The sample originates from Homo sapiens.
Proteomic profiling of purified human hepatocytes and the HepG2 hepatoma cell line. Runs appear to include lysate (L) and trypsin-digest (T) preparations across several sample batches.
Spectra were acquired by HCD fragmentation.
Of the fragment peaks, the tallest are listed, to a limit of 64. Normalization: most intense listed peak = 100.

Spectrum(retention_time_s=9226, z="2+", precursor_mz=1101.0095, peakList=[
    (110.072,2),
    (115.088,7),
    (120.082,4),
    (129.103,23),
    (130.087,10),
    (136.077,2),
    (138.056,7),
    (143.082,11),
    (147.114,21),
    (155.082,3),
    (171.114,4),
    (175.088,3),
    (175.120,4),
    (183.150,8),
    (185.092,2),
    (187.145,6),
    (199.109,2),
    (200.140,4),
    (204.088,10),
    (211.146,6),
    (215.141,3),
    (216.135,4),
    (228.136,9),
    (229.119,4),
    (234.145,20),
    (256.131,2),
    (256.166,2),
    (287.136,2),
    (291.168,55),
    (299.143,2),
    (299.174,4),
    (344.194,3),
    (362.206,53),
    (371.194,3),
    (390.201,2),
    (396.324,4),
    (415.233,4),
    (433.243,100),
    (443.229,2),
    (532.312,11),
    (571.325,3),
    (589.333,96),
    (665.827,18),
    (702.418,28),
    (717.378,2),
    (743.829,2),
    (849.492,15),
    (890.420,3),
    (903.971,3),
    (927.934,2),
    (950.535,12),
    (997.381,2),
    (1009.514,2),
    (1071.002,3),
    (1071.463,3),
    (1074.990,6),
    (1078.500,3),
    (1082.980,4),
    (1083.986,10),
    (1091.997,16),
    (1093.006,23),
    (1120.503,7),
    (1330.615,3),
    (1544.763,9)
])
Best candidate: (ac)-LDC(cam)TTAGWGSC(cam)TFIGVAAGSK
Match probability: 99%
Modified residues: acetylation on the N-terminus, carbamidomethylation on C3 and carbamidomethylation on C11
Precursor mass error: +5.2 ppm
Intensity explained: 73%
Bond coverage: 10 of 20
Species: Homo sapiens
Observed mass: 2200.004 Da
Ion assignments: 115.088 internal-AA-CO, 120.082 imm(F), 129.103 y1-H2O, 130.087 y1-NH3, 143.082 internal-AA, 147.114 y1, 171.114 internal-IG, 216.135 y2-H2O, 228.136 internal-GVA, 234.145 y2, 287.136 internal-AAGS, 291.168 y3, 299.174 internal-GVAA, 344.194 y4-H2O, 362.206 y4, 415.233 y5-H2O, 433.243 y5, 532.312 y6, 571.325 y7-H2O, 589.333 y7, 702.418 y8, 849.492 y9, 950.535 y10, 1091.997 precursor-H2O 2+